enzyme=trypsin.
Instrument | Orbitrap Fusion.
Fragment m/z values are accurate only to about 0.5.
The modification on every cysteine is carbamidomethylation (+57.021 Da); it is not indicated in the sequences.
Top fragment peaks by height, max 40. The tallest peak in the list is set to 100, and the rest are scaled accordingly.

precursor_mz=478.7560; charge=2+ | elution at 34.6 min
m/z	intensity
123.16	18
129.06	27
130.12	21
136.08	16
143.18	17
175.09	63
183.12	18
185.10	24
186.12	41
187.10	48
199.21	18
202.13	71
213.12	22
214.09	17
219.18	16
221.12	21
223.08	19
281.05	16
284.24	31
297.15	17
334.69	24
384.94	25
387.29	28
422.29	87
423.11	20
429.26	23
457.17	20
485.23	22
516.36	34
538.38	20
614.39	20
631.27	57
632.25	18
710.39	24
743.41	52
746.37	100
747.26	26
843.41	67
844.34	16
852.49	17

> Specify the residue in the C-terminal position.
Arginine (R).

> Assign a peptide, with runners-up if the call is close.
IPDDEIVR 0.99

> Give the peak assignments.
ion	m/z
y1	175.09
a2	183.12
y3	387.29
y7++	422.29
y4	516.36
y5	631.27
y5 isotope	632.25
y6	746.37
y6 isotope	747.26
y7	843.41
y7 isotope	844.34